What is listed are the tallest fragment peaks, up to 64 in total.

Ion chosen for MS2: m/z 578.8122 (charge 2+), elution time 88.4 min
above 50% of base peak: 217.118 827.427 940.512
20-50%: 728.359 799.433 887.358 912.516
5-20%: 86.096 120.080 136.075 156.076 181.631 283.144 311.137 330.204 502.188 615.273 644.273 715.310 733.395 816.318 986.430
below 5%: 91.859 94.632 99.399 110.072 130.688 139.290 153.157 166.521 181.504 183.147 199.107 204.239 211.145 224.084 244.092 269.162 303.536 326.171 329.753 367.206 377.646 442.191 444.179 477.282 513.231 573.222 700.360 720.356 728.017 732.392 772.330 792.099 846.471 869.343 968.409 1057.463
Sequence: RDDDLLVLPT
Assignment confidence: confident
Mods: none
Matched intensity: 62%
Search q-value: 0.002
Fragment annotation:
* 217.118 = y2 +PT
* 330.204 = y3 +L
* 502.188 = b4
* 615.273 = b5 +L
* 728.359 = b6 +L
* 827.427 = b7 +V
* 940.512 = b8 +L
* 199.107 = y2-H2O
* 700.360 = a6
* 799.433 = a7
* 912.516 = a8
* 211.145 = int LP
* 86.096 = immonium L/I

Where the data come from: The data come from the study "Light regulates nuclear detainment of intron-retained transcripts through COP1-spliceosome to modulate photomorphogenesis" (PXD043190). The sample was obtained from Arabidopsis thaliana. Sample conditions: genotype: DCS1 overexpression (YFP tag); treatment: immunoprecipitation bait DCS1 (YFP tag). The peptides result from digestion with trypsin. Measured on Orbitrap Fusion (HCD).